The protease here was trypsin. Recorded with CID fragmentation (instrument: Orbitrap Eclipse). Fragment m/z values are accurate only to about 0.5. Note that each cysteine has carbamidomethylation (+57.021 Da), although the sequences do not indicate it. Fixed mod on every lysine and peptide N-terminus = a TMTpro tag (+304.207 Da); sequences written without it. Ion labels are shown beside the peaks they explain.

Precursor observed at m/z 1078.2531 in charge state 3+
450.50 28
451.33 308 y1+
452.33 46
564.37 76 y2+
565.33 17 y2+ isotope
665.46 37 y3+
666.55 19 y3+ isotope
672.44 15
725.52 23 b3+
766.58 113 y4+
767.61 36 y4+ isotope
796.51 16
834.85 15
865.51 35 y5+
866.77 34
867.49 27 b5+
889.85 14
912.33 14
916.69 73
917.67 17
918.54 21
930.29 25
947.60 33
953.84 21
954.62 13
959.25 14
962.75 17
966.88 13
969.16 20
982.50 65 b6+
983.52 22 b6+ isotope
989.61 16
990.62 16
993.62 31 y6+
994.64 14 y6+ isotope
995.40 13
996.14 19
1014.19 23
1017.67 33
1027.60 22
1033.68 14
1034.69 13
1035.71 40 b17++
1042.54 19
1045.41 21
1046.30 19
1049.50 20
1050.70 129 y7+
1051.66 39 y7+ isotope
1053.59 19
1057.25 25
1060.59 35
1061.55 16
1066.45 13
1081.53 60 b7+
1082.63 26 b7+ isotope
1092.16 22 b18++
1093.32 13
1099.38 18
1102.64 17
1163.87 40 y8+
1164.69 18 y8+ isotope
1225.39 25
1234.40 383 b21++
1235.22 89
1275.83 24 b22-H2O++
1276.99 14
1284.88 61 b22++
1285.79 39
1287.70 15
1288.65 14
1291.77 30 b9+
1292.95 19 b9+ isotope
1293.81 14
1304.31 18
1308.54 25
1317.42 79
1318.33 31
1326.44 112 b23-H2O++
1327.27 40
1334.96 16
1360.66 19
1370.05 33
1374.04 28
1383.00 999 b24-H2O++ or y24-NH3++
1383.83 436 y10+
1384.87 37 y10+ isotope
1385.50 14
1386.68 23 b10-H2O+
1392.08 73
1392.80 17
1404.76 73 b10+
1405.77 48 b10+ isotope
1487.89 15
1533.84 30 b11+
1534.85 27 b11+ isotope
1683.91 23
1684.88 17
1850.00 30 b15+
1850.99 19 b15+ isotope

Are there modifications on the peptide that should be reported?
Yes, it is modified: oxidation on M1.

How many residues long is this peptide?
It has 25 residues.

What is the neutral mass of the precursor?
3231.737 Da, the result of (m/z minus 1.00728) times 3.

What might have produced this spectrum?
M(ox)CLAADVPLIESGTAGYLGQVTTIK
P(correct): 99%

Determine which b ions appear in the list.
b3, b5, b6, b7, b9, b10, b11, b15, b17, b18, b21 and b22.